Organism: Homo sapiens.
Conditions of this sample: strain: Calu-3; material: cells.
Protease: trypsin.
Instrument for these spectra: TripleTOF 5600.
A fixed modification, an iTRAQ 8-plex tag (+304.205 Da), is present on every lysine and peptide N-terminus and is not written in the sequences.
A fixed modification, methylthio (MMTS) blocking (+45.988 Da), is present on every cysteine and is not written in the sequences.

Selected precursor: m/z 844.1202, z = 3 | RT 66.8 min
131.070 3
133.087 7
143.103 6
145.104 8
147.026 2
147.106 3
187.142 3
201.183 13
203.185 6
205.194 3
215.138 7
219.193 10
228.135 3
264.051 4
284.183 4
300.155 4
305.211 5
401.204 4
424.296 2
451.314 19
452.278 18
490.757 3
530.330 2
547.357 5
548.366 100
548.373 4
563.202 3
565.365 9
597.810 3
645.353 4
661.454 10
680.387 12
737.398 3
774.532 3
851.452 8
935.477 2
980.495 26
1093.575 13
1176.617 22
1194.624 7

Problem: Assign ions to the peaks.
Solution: 451.314 [y1 +K], 548.373 [y2 +P], 661.454 [y3 +L], 774.532 [y4 +L], 452.278 [b1 +F], 565.365 [b2 +L], 680.387 [b3 +D], 851.452 [b5 +GN], 980.495 [b6 +E], 1093.575 [b7 +L], 1194.624 [b8 +T], 547.357 [b2-H2O], 1176.617 [b8-H2O], 187.142 [int. LT-CO], 215.138 [int. LT], 300.155 [int. LAD], 401.204 [int. TLAD], 305.211 [cleaved tag]

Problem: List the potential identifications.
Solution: FLDGNELTLADCNLLPK
Reliability: 99%